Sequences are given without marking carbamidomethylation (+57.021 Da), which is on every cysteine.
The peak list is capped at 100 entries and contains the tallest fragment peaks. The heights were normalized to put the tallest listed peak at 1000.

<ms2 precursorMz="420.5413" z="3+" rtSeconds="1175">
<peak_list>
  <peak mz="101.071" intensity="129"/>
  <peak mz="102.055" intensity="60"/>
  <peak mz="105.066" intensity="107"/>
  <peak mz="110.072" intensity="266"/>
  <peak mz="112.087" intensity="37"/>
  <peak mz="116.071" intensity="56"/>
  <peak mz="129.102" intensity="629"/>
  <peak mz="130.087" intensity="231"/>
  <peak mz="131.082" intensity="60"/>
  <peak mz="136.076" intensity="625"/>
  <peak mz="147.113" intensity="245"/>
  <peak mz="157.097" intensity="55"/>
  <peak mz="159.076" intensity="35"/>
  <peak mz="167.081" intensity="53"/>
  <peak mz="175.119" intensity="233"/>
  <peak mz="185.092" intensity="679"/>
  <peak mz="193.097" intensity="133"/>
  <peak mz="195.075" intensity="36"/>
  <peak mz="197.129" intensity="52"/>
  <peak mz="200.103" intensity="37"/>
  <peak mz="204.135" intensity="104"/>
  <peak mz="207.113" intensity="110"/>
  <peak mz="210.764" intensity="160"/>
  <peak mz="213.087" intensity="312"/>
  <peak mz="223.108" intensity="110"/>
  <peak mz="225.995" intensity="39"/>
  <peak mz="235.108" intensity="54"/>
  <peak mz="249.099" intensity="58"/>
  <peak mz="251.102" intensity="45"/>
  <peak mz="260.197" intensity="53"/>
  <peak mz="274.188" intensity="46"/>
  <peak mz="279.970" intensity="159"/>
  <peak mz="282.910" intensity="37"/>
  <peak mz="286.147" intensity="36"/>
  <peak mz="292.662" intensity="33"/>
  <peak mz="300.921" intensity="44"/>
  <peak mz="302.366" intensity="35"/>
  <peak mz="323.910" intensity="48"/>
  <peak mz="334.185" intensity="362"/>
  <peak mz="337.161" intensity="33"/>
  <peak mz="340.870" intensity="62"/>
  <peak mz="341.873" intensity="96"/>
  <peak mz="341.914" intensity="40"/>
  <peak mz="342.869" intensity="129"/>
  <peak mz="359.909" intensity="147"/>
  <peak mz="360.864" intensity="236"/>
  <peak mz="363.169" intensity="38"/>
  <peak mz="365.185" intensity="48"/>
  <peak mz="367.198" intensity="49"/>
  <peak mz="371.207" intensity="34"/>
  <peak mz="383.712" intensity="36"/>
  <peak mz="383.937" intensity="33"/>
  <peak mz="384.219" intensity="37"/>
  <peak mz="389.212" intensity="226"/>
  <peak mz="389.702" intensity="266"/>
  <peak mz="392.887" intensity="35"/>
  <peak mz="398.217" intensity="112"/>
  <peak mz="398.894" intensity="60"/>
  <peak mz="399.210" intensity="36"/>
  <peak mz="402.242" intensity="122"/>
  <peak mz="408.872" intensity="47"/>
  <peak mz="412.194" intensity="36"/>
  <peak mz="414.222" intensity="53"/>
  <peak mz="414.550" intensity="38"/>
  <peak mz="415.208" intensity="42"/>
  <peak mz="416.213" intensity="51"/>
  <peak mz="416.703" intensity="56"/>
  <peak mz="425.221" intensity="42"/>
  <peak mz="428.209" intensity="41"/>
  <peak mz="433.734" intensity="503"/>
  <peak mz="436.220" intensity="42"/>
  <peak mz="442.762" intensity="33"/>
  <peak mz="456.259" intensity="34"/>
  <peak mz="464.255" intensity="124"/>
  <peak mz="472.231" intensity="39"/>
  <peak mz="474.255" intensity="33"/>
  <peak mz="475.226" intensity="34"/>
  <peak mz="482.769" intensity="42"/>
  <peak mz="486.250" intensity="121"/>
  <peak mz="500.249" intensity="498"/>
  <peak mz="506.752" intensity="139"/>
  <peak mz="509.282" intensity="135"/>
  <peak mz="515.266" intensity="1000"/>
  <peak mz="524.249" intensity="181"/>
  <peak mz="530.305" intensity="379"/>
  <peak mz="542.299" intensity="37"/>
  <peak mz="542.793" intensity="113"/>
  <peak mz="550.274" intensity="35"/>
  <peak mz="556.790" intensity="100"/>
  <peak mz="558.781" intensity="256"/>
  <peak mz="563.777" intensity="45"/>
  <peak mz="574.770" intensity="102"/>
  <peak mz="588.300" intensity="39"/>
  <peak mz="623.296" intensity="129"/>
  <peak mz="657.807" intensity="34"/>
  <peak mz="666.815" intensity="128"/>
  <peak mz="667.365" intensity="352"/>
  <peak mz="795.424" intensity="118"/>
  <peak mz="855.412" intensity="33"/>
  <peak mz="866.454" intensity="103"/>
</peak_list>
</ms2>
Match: (+42.01)-TSYAQHQQVR, near certain
Modified residues: acetylation on the N-terminus | Chemical formula: C53H82N18O18 | Theoretical neutral mass: 1258.6054 Da | Precursor mass error: -2.7 ppm | Share of listed intensity explained: 46% | Backbone bonds with an ion: 9 of 9 | Source protein: Small ribosomal subunit protein eS1 (RPS3A, P61247)
Labelled peaks:
- y(8)++, 515.266
- Imm-Y, 136.076
- y(7)++, 433.734
- y(4), 530.305
- y(5)++, 334.185
- y(5), 667.365
- b(2)-H2O, 213.087
- Imm-H, 110.072
- y(6)-NH3++, 389.702
- y(9)++, 558.781
- y(1), 175.119
- y(8)-NH3++, 506.752
- Imm-Q, 101.071
- y(3), 402.242
- y(6), 795.424
- y(6)++, 398.217
- int(SY-CO), 223.108
- int(YA-CO), 207.113
- y(7), 866.454
- a(1), 116.071
- int(YA), 235.108
- y(2), 274.188
- int(SY), 251.102
- y(7)-NH3++, 425.221
- int(YAQ), 363.169
- int(AQ), 200.103
- Imm-R-NH3, 112.087
- y(9)-NH3++, 550.274
- int(AQH), 337.161

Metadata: Taxon: Homo sapiens. Recorded for this sample: material: cultured breast cancer cells. Protease: trypsin. Ions fragmented via HCD.